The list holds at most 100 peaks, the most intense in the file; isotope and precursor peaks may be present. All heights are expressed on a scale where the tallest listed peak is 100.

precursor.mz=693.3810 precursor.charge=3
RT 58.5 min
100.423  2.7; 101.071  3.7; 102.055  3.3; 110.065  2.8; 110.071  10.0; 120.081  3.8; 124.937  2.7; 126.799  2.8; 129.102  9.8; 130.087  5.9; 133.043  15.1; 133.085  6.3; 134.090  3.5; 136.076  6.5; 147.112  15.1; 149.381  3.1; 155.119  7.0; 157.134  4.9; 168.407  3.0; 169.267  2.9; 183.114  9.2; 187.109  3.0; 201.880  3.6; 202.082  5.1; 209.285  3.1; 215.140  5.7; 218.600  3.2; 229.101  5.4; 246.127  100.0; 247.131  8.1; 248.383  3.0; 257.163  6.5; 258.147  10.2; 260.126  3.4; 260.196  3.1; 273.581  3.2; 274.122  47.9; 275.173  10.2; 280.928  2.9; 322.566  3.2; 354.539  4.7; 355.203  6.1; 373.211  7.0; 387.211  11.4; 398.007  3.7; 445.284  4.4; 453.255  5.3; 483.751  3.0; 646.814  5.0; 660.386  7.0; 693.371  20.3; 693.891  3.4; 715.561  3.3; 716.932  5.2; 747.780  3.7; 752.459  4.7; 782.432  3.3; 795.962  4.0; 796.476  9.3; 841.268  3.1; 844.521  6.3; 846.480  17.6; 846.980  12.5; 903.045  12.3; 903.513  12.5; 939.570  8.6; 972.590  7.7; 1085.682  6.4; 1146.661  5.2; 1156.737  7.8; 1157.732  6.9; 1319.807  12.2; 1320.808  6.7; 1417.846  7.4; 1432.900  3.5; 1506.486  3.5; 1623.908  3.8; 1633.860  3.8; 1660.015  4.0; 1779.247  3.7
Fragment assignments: y1+ +K 147.112 | y2+ +Q 275.173 | y4+ +AV 445.284 | y8+ 844.521 | y12++ 660.386 | y13++ +I 716.932 | y15++ +SA 795.962 | y16++ +T 846.480 | b2+ +C(cam)L 274.122 | b3+ +L 387.211 | b15+ 1633.860 | y1-H2O+ 129.102 | y1-NH3+ 130.087 | y2-H2O+ 257.163 | y2-NH3+ 258.147 | a1+ 133.043 | a2+ 246.127 | int(SV) 187.109 | int(LT) 215.140 | int(TSA) 260.126 | int(LTSA) 373.211 | imm(Q) 101.071 | imm(Y) 136.076 | a2+ M+1 247.131 | y16++ M+1 846.980
Best match: C(cam)LLTSAIYALQGRSVAVQK (90%)
Elemental formula: C91H156N26O27S
Calculated mass: 2077.1354 Da
Precursor error: -6.8 ppm
Share of listed intensity explained: 53%
Protein: Superkiller complex protein 3 (SKIC3, Q6PGP7)
Residues: 1162-1180
Observed mass: 2077.121 Da
Order taken from the database: C1-L2, S5-A6, Y8-Q11, G12-V15, A16-V17

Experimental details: The sample analysed here came from Homo sapiens. For digestion, trypsin was used. Fragmentation = HCD.